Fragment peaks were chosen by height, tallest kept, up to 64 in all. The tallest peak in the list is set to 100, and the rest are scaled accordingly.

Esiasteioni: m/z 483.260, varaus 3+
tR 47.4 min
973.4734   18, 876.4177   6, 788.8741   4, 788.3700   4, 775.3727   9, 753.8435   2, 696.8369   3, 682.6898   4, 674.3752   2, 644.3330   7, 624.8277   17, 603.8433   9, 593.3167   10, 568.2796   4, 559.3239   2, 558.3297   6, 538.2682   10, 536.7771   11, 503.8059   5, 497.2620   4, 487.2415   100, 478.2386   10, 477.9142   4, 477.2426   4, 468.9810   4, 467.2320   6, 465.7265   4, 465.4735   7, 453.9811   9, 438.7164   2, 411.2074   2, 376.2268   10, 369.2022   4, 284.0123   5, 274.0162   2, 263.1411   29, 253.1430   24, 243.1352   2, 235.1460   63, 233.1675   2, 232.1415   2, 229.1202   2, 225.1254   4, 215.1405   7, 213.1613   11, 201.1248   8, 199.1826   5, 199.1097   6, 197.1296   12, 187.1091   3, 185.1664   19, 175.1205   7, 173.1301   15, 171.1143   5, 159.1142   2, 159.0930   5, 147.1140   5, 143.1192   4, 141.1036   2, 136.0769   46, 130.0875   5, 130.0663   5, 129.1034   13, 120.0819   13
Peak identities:
- 175.12: y1 +R
- 232.14: y2 +G
- 369.20: y3 +H
- 497.26: y4 +Q
- 644.33: y5 +F
- 775.37: y6 +M
- 876.42: y7 +T
- 438.72: y7++
- 973.47: y8 +P
- 487.24: y8++
- 536.78: y9++ +V
- 593.32: y10++ +L
- 263.14: b2 +YV
- 376.23: b3 +L
- 478.24: y8-H2O++
- 235.15: a2
- 171.11: PT-CO internal
- 185.17: VL-CO internal
- 197.13: VP internal
- 199.11: PT internal
- 213.16: VL internal
- 120.08: imm F
- 136.08: imm Y
Suggested sequence: YVLVPTMFQHGR (99%)
Monoisotopic mass: 1446.7442 Da | Matched intensity: 64% | Cleavages seen: 10 of 11 | From protein: Calpain-6 (CAPN6, Q9Y6Q1) | Protein positions: 467-478 | Protein's organism: Homo sapiens | Neutral mass: 1446.758 Da | Order not fixed by the main ion series: Y1-V2

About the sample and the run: This one is from Homo sapiens. Ions fragmented via HCD.